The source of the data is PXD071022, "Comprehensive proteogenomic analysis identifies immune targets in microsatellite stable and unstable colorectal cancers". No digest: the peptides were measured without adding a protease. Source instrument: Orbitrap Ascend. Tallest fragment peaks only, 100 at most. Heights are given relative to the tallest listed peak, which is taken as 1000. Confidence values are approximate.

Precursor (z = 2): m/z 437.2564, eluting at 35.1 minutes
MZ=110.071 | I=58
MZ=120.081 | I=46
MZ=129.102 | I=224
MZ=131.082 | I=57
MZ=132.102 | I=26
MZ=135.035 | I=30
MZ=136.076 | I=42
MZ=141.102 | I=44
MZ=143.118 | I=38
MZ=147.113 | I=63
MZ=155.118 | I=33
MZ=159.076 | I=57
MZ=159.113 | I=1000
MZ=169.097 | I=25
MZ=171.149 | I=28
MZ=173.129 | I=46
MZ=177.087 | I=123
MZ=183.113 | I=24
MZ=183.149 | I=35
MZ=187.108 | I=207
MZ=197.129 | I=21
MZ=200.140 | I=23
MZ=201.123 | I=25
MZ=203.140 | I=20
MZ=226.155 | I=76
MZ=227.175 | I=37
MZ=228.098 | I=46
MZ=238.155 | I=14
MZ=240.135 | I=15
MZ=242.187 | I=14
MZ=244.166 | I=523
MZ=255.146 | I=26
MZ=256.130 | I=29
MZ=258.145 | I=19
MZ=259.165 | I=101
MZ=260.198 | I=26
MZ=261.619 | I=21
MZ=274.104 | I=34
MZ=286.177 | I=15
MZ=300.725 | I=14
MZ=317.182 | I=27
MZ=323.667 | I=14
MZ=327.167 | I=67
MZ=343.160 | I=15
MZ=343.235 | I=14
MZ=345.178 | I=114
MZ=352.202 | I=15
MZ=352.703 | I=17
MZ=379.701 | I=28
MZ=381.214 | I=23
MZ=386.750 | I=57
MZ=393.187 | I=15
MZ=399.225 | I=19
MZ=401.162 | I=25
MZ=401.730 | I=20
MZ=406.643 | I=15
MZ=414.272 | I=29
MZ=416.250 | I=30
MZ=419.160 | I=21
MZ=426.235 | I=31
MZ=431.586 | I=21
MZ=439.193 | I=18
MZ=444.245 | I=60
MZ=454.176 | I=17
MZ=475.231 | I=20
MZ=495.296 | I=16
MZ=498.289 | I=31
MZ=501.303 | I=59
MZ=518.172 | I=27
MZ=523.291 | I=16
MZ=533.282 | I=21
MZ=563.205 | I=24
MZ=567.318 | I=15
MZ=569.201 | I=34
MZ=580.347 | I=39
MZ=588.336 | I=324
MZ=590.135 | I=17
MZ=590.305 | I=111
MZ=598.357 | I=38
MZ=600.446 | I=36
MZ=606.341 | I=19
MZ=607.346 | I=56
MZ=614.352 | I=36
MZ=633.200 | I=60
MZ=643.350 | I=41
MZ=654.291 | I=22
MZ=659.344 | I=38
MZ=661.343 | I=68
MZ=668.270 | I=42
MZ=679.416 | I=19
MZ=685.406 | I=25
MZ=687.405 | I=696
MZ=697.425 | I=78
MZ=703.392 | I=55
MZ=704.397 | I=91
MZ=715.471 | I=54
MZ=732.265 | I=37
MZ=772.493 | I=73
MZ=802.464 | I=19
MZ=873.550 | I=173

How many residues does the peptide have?
It has 9 residues.

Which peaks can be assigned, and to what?
147.113 [y1 +K], 244.166 [y2 +P], 343.235 [y3 +V], 414.272 [y4 +A], 501.303 [y5 +S], 588.336 [y6 +S], 687.405 [y7 +V], 187.108 [b2 +SV], 286.177 [b3 +V], 129.102 [y1-H2O], 226.155 [y2-H2O], 169.097 [b2-H2O], 159.113 [a2], 131.082 [internal SA-CO], 159.076 [internal SA], 197.129 [internal VP], 240.135 [internal SAV-H2O], 258.145 [internal SAV], 345.178 [internal VSSA]

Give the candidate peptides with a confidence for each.
SVVSSAVPK - secure, 99%

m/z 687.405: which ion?
m/z 687.405 is identified as y7, representing the last 7 residues (VSSAVPK), charge 1+.